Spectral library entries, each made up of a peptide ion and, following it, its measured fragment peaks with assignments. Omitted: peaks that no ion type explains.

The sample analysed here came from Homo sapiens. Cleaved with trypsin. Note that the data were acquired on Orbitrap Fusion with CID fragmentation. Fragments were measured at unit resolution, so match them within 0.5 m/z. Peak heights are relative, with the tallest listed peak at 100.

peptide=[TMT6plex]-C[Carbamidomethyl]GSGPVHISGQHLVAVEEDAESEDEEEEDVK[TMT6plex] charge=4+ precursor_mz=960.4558
(376.43, 40) <y1>
(475.47, 16) <y2>
(590.57, 23) <y3>
(591.74, 7) <y3 M+1>
(719.77, 39) <y4 or y10²⁺>
(724.27, 8) <b12²⁺>
(801.83, 25) <b21³⁺>
(848.37, 25) <y5>
(865.69, 22) <b15²⁺>
(979.81, 16) <b17²⁺>
(1041.24, 100) <b27³⁺>
(1044.39, 13) <b18²⁺>
(1137.45, 17) <b20²⁺>
(1367.38, 7) <b24²⁺>
Match confidence: 99%

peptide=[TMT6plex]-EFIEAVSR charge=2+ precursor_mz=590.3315
(331.28, 12) <a1>
(359.27, 27) <b1>
(432.56, 91) <y4>
(506.31, 26) <b2>
(561.28, 13) <y5>
(581.49, 100) <precursor-H2O²⁺>
(619.35, 24) <b3>
(674.29, 14) <y6>
(748.49, 99) <b4>
(819.41, 61) <b5>
(821.29, 43) <y7>
(918.48, 42) <b6>
(1005.44, 25) <b7>
Match confidence: 99%

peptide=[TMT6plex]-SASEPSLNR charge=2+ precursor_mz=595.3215
(475.28, 7) <b3>
(576.31, 6) <a4>
(586.54, 100) <precursor-H2O²⁺>
(604.31, 21) <b4>
Match confidence: 95%